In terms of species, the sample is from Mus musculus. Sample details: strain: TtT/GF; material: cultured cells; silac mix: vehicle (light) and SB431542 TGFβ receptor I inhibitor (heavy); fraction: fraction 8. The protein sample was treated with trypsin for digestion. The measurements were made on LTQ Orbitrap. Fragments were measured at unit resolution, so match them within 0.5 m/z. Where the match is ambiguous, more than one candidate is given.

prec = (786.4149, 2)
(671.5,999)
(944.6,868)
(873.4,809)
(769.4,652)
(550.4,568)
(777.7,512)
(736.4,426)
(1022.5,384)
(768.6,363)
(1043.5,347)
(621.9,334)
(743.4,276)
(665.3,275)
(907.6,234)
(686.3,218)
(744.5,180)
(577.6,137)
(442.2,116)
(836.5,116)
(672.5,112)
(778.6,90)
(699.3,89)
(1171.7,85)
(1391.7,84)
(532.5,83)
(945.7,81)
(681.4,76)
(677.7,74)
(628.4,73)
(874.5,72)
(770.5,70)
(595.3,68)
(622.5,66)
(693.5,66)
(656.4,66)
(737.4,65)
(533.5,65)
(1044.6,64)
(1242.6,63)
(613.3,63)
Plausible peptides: {"ISEQFKASMKQFK": "90%"}
Mods: none | Precursor error: -1.6 ppm | Share of listed intensity explained: 36% | Protein: Zinc finger CCCH-type antiviral protein 1 (Zc3hav1, Q3UPF5) | Species: Mus musculus
Matched peaks:
(671.5,999) (n/a)
(944.6,868) (n/a)
(873.4,809) (b8-H2O)
(769.4,652) (n/a)
(550.4,568) (y4)
(777.7,512) (p-H2O^2)
(736.4,426) (n/a)
(1022.5,384) (b9)
(768.6,363) (y6)
(1043.5,347) (n/a)
(621.9,334) (y10^2)
(743.4,276) (n/a)
(665.3,275) (n/a)
(907.6,234) (n/a)
(686.3,218) (y11^2)
(744.5,180) (n/a)
(577.6,137) (n/a)
(442.2,116) (n/a)
(836.5,116) (n/a)
(672.5,112) (n/a)
(778.6,90) (n/a)
(699.3,89) (n/a)
(1171.7,85) (n/a)
(1391.7,84) (n/a)
(532.5,83) (y4-H2O)
(945.7,81) (n/a)
(681.4,76) (y5)
(677.7,74) (n/a)
(628.4,73) (n/a)
(874.5,72) (n/a)
(770.5,70) (n/a)
(595.3,68) (n/a)
(622.5,66) (n/a)
(693.5,66) (n/a)
(656.4,66) (n/a)
(737.4,65) (n/a)
(533.5,65) (n/a)
(1044.6,64) (n/a)
(1242.6,63) (y10)
(613.3,63) (n/a)